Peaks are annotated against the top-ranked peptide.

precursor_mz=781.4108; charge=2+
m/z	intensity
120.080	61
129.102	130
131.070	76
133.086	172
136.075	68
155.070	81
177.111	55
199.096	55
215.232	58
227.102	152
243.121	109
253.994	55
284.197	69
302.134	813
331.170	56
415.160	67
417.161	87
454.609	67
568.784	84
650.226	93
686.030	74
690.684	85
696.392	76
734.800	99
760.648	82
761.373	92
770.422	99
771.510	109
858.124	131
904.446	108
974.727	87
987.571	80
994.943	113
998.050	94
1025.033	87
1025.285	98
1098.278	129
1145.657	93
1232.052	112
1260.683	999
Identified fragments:
ion	m/z
Imm-F	120.080
internal PE	227.102
b3	284.197
y3	302.134
y4	417.161
b7	771.510
b11	1145.657
b12	1260.683
Peptide candidates:
1) VALLKVFTDSADPEG, strong, 90%
Mods: none
Molecular formula: C70H112N16O24
Monoisotopic mass: 1560.8035 Da
Error: +2.2 ppm
Backbone bonds with an ion: 4 of 14
From protein: Transmembrane protein 123 (TMEM123, A0A3Q1M582)
Protein positions: 20-34
Precursor neutral mass: 1560.807 Da

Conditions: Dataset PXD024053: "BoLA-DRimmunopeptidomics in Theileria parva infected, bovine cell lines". The sample was taken from Bos taurus. No protease was added before measurement.